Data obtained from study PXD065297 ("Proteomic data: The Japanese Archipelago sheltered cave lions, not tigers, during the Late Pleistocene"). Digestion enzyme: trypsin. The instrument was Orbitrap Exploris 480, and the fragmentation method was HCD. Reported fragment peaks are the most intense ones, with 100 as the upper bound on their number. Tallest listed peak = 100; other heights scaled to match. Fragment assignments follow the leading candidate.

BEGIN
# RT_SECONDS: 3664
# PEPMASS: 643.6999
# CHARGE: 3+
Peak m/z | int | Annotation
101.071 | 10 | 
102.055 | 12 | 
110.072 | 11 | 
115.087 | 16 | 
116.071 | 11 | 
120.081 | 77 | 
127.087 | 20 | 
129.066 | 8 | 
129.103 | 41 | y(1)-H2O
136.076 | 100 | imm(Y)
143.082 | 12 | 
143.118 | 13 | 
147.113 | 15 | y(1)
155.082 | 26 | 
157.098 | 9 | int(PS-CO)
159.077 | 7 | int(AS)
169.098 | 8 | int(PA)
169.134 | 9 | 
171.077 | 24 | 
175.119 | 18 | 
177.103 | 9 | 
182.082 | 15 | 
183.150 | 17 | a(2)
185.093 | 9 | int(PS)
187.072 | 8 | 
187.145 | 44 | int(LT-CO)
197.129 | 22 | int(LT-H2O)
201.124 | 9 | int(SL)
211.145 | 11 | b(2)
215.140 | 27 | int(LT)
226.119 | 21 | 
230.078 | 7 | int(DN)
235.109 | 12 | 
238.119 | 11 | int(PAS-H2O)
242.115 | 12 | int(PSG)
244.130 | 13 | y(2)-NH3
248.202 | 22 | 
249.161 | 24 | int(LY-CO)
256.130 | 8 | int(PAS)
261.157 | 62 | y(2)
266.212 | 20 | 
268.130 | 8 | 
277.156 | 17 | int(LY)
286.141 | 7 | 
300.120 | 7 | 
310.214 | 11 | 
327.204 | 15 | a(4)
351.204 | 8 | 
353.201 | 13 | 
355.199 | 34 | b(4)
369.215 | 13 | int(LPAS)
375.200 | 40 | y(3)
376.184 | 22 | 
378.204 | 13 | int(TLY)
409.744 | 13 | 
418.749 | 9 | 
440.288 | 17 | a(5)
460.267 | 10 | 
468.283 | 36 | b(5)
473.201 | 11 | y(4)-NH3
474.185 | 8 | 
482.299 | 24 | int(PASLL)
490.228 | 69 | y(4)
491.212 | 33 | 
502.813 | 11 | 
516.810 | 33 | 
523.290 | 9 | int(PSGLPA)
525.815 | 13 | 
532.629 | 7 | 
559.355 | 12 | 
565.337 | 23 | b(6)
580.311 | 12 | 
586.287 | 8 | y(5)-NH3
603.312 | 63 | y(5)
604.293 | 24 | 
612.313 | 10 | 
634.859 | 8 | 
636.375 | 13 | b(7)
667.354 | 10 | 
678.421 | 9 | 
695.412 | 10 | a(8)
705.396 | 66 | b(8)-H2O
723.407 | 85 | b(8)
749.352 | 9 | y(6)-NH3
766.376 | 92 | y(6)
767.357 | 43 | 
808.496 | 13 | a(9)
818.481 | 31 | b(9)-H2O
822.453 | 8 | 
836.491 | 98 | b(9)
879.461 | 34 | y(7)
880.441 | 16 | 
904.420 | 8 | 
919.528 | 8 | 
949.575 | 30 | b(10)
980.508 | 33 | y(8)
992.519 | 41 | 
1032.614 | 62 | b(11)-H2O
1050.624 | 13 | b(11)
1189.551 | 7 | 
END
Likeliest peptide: LPSGLPASLLTLYLDNNK
Confidence: probable, 85%
Competing matches: PLSGLPASLLTLYLDNNK (outside chance, 15%)
The peaks leave doubt about the order of one residue pair.
Explained intensity: 64%; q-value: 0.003; Source protein: Lumican (LUM, A0A8C8WNA7); Stretches of unproven order: L1-P2, S3-G4